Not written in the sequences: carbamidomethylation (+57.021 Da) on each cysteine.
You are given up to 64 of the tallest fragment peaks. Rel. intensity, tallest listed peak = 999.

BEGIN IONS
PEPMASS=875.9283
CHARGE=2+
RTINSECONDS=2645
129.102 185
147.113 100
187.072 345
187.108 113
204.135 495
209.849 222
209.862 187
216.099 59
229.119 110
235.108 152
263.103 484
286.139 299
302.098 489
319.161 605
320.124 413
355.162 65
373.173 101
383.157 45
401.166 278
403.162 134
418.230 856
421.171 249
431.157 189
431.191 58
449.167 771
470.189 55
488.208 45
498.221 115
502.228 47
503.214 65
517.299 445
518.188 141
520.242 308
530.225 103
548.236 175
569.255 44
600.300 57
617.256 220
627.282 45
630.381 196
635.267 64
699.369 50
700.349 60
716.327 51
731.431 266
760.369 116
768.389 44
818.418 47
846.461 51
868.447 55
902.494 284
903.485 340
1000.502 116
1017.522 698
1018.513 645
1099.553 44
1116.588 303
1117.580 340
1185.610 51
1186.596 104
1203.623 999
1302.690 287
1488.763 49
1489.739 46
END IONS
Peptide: FDGEVSVDGNTLVVN(deam)GK, probability 99%
Modified residues: deamidation on N15
Chemical formula: C75H119N19O29
Calculated mass: 1749.8421 Da
Backbone bonds with an ion: 14 of 16
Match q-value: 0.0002
From protein: Glyceraldehyde-3-phosphate dehydrogenase (gapA, Q0K700)
Taxon: Cupriavidus necator
Annotated peaks:
147.113 → y1
204.135 → y2
319.161 → y3
418.230 → y4
517.299 → y5
630.381 → y6
731.431 → y7
902.494 → y9
1017.522 → y10
1116.588 → y11
1203.623 → y12
1302.690 → y13
1488.763 → y15
263.103 → b2
320.124 → b3
449.167 → b4
548.236 → b5
635.267 → b6
129.102 → y1-H2O
187.108 → y2-NH3
1000.502 → y10-NH3
1185.610 → y12-H2O
1186.596 → y12-NH3
431.157 → b4-H2O
530.225 → b5-H2O
617.256 → b6-H2O
716.327 → b7-H2O
235.108 → a2
421.171 → a4
520.242 → a5
187.072 → internal-GE
216.099 → internal-NT
229.119 → internal-EV
286.139 → internal-GEV
302.098 → internal-DGE
373.173 → internal-GEVS
401.166 → internal-DGEV

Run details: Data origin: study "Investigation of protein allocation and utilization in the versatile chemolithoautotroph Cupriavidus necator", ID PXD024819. Biological source: Cupriavidus necator H16. Sample details: strain: H16 (DSM 428); genome: GCA_000009285.2; material: whole cells; setting: chemostat steady state; medium: minimal medium, ammonium limitation (fructose carbon source); dilution rate: 0.20 per hour. Digest: trypsin. Acquisition details: instrument Q Exactive HF, fragmentation HCD.